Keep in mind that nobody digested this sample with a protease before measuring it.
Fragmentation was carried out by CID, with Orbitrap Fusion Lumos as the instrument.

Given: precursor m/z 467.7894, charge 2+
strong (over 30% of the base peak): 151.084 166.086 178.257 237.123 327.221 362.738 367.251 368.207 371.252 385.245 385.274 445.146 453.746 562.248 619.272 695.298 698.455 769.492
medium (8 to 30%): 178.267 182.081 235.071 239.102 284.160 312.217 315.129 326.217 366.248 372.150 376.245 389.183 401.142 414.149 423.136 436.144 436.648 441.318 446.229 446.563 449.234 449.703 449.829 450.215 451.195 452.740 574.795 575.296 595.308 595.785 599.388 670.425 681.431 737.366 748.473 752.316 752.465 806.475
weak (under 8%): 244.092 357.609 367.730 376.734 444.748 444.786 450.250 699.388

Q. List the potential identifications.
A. KAKISAVAF 99%

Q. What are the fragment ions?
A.
166.086 → y1
237.123 → y2
376.245 → b8-18^2
376.734 → b8-17^2
385.245 → b8^2
441.318 → b4
599.388 → b6
681.431 → b7-17
698.455 → b7
752.465 → b8-17
769.492 → b8
806.475 → y8

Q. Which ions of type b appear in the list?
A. b4, b6, b7 and b8.

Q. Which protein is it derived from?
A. Protein zyg-11 homolog B (ZYG11B, Q9C0D3), residues 90 to 98.

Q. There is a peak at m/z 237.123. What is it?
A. m/z 237.123 represents y2, namely the last 2 residues (AF), charge 1+.

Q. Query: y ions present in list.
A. y1, y2 and y8.